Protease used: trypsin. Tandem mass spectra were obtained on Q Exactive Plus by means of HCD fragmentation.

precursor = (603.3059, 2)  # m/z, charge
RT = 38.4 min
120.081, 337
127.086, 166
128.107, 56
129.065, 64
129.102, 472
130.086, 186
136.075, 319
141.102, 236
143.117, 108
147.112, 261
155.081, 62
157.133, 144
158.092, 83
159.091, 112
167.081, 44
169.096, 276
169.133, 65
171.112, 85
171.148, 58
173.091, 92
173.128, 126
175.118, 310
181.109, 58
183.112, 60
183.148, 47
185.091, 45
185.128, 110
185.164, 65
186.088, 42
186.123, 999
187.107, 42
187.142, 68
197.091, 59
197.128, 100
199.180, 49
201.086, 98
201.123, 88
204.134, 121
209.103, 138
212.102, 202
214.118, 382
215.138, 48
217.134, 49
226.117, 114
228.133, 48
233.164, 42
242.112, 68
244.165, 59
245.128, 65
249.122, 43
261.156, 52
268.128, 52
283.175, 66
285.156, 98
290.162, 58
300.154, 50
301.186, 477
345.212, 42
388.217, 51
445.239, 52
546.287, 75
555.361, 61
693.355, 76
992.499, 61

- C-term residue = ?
  Lysine, i.e. K.

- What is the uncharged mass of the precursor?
  1204.597 Da, from (m/z − 1.00728) × 2.

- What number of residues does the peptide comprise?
  Its length is 12 residues.

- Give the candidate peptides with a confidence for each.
  1. NVAEVFTGSPGK: 0.99

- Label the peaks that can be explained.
  147.11 = y1; 204.13 = y2; 301.19 = y3; 388.22 = y4; 445.24 = y5; 546.29 = y6; 693.36 = y7; 992.50 = y10; 214.12 = b2; 285.16 = b3; 129.10 = y1-H2O; 130.09 = y1-NH3; 187.11 = y2-NH3; 283.18 = y3-H2O; 197.09 = b2-NH3; 268.13 = b3-NH3; 186.12 = a2; 127.09 = PG-CO internal; 143.12 = VA-CO internal; 155.08 = PG internal; 167.08 = SP-H2O internal; 171.11 = VA internal; 173.09 = AE-CO internal; 185.09 = SP internal; 201.09 = AE internal; 242.11 = GSP internal; 249.12 = FT internal; 300.15 = VAE internal; 120.08 = F immonium

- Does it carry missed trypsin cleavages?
  No.

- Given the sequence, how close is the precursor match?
  Referenced to the computed m/z of 603.3117, the error is -9.6 ppm.

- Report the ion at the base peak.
  Ion: a2. m/z: 186.123. Corresponds to the first 2 residues (NV), charge 1+, minus CO.

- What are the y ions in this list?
  y1, y2, y3, y4, y5, y6, y7 and y10.